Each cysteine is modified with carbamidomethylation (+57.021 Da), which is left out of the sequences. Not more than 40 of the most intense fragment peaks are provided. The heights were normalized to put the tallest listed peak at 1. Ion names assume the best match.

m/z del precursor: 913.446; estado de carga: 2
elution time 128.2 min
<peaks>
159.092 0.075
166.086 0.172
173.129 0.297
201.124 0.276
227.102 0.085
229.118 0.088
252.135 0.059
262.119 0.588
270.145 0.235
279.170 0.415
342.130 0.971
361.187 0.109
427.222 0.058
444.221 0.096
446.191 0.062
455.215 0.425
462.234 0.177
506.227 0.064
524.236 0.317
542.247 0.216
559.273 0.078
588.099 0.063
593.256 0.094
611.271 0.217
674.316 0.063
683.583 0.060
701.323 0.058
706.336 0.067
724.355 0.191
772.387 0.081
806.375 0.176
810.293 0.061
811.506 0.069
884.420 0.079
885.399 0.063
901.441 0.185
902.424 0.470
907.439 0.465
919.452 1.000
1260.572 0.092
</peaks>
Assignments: [(919.452, "b(8)"), (342.130, "int(PED)"), (262.119, "b(2)"), (902.424, "b(8)-NH3"), (907.439, "y(8)"), (455.215, "int(LPED)"), (279.170, "y(2)"), (173.129, "int(VT-CO)"), (201.124, "int(VT)"), (542.247, "int(PEDLS)"), (901.441, "b(8)-H2O"), (462.234, "b(4)"), (166.086, "y(1)"), (361.187, "b(3)"), (444.221, "b(4)-H2O"), (1260.572, "b(11)"), (229.118, "int(DL)"), (227.102, "int(PE)"), (674.316, "b(6)-H2O")]
Peptide: FNVTTENLPEDLSSLF - near certain
Chemical formula: C82H124N18O29; Calculated mass: 1824.8782 Da; Matched intensity: 74%; Bond coverage: 7 of 15; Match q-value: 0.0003; From protein: RNA helicase (GL50803_0010255, A8B6X3); Location: 376-391; Taxon: Giardia intestinalis; Observed mass: 1824.877 Da; Order taken from the database: F1-N2, T5-L8, P9-D11, L12-S14

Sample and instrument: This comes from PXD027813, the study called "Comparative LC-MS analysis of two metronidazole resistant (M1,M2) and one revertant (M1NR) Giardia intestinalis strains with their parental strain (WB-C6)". Source species: Giardia lamblia ATCC 50803. Sample details: material: trophozoite cells; medium: TYI-S-33; strain: WB-C6; genotype: parental, metronidazole sensitive. Proteins were subjected to digestion with trypsin. Instrument: Q Exactive Plus, HCD.